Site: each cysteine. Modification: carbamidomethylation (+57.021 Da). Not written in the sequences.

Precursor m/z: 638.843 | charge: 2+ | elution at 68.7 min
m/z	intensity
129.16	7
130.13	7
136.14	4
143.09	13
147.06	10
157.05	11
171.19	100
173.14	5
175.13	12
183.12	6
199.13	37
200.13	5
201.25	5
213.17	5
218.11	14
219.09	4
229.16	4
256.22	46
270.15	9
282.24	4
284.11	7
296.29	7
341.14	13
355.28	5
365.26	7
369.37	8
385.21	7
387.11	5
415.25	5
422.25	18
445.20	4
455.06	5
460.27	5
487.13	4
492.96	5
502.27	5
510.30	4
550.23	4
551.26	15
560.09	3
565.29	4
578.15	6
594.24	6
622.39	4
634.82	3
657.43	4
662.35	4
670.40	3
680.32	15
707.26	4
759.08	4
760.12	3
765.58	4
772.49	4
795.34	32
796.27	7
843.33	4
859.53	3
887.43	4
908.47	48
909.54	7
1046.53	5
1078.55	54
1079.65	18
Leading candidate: VVGLLDEEGFAK
Conf.: confident
Elemental formula: C58H93N13O19
Share of listed intensity explained: 67%
Cleavages seen: 10 of 11
From protein: Glucose-6-phosphate 1-dehydrogenase (zwf, I7G198)
Position in protein: 327-338
Taxon: Mycolicibacterium smegmatis
Stretches of unproven order: none
Ion assignments: 129.16 y1-H2O; 130.13 y1-NH3; 147.06 y1; 171.19 a2; 199.13 b2; 218.11 y2; 256.22 b3; 341.14 y6^2 or a4; 365.26 y3; 369.37 b4; 422.25 y4; 551.26 y5; 662.35 y6-H2O; 680.32 y6; 795.34 y7; 796.27 y7 isotope; 908.47 y8; 909.54 y8 isotope; 1078.55 y10; 1079.65 y10 isotope

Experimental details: The sample analysed here came from Mycolicibacterium smegmatis. Sample conditions: material: whole cells; medium: Middlebrook 7H9; time: mid-exponential phase (OD600 0.8); genotype: nagA deletion mutant. Protease used: trypsin. For these measurements the instrument was Orbitrap Fusion. Fragment tolerance: 0.5 m/z.